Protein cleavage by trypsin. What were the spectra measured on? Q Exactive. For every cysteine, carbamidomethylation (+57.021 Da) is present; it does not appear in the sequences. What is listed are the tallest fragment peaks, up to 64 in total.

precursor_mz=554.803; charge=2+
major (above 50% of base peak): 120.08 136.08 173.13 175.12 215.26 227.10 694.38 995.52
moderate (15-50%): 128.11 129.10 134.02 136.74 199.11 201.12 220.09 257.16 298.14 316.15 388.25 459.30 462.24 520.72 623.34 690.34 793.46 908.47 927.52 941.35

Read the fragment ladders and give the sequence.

The precursor at m/z 554.803, charge 2+, has a neutral mass of 1107.591 Da.

y series, C-terminal end first, starting from the mass of water plus a proton (19.018):
y1 175.12: +156.10 = R
y? 623.34: +448.22 = a gap, not read here
y? 694.38: +71.04 = A
y? 793.46: +99.08 = V
y? 908.47: +115.01 = D
y? 995.52: +87.05 = S
From the end of the y ladder to the whole peptide (MH+): 113.08 = L/I

b-ion series, N-terminus onward, starting at 1.007 (a proton):
b2 201.12: +200.11 = maybe L/I + S, or T + V; order not shown
b3 316.15: +115.03 = D

Partial sequence: LSDVA[gap 448.22]R. L is written for L/I.

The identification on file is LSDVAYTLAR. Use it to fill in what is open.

YTLA accounts for the 448.22 gap (calc. 448.232).
The whole peptide comes to 1107.592 Da, against 1107.591 measured.

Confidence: 99%
Assigned peaks: Y immonium at 136.08; a2 at 173.13; y1 at 175.12; b2 at 201.12; b3-H2O at 298.14; b3 at 316.15; y5 at 623.34; y6 at 694.38; y7 at 793.46; y8 at 908.47; y9 at 995.52